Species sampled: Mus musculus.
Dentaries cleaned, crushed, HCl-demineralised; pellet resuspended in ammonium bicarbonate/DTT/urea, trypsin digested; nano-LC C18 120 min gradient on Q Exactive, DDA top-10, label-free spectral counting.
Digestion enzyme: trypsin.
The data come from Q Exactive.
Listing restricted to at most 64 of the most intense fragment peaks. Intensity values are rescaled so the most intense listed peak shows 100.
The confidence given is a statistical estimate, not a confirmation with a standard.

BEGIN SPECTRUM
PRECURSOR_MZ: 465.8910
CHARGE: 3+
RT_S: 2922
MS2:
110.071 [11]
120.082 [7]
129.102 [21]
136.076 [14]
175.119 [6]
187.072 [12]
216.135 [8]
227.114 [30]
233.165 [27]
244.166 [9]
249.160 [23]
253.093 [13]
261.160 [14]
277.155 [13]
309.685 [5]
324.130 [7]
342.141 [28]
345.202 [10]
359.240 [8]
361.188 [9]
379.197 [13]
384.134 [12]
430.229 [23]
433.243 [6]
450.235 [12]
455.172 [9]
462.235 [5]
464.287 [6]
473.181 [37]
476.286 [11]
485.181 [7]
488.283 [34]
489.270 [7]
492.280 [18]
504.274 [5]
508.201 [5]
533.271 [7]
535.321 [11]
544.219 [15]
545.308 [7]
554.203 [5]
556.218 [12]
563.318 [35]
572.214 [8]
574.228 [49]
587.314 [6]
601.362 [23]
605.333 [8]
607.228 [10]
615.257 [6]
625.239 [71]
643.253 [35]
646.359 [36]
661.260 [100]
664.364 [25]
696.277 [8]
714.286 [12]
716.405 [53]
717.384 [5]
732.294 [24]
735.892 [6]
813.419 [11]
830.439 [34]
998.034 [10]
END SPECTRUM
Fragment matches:
immonium H 110.071
immonium Y 136.076
b2+ 216.135
y2+ 227.114
YL-CO internal 249.160
DH internal 253.093
YL internal 277.155
y3-H2O+ 324.130
y3+ 342.141
b3-H2O+ 361.188
b3+ 379.197
MDH internal 384.134
y4-H2O+ 455.172
a4+ 464.287
y4+ 473.181
KYLA internal 476.286
TMDH internal 485.181
b4+ 492.280
a5+ 535.321
b5-H2O+ 545.308
y5-H2O+ 556.218
b5+ 563.318
y5+ 574.228
y6-H2O+ 643.253
b6-H2O+ 646.359
y6+ 661.260
b6+ 664.364
y7-H2O+ 714.286
y7+ 732.294
Putative peptide: SKYLATASTMDHA
Estimated probability: 0.99
Monoisotopic mass: 1394.6500 Da
Mass error: +0.8 ppm
Intensity explained: 55%
Backbone bonds with an ion: 10 of 12
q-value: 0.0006
Taxon: Mus musculus
Precursor neutral mass: 1394.651 Da
Cleavage: one end was not made by the enzyme
Order taken from the database: S1-K2, H12-A13